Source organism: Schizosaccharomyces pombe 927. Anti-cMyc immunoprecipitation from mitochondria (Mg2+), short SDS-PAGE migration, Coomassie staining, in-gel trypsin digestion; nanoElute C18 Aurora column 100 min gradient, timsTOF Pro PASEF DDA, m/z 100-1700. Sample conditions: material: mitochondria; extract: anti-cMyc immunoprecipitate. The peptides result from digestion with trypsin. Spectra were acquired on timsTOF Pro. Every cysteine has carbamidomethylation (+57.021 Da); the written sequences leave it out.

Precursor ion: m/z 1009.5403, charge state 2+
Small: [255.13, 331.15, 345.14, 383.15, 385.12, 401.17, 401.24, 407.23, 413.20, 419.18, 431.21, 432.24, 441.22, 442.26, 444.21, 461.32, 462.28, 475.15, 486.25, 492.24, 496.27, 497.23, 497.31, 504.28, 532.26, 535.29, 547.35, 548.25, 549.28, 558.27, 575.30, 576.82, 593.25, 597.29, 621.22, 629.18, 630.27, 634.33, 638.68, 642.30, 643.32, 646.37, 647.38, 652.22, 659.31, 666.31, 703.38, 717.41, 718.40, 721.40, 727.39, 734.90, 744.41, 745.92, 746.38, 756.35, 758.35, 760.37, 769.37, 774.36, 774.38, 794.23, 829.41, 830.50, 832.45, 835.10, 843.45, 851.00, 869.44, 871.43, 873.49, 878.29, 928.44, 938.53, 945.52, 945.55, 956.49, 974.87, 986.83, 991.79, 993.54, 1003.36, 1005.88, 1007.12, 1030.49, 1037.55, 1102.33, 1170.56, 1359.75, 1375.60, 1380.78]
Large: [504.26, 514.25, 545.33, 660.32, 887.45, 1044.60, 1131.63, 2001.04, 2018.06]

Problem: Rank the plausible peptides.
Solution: TDTTLQNLSVDLATLGDLK
Match confidence: 0.99
Alternative assignments: -

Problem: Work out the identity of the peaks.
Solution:
- y4, 432.24
- y5, 545.33
- y6, 646.37
- y7, 717.41
- y8, 830.50
- y9, 945.52
- y10, 1044.60
- y11, 1131.63
- b4, 419.18
- b5, 532.26
- b6, 660.32
- b7, 774.36
- b8, 887.45
- y14-H2O²⁺, 734.90
- b4-H2O, 401.17
- b5-H2O, 514.25
- b6-H2O, 642.30
- b7-H2O, 756.35
- b8-H2O, 869.44
- b11-H2O, 1170.56
- a5, 504.26
- precursor, 2018.06

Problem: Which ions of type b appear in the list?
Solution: b4, b5, b6, b7 and b8.

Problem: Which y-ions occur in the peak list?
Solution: y4, y5, y6, y7, y8, y9, y10 and y11.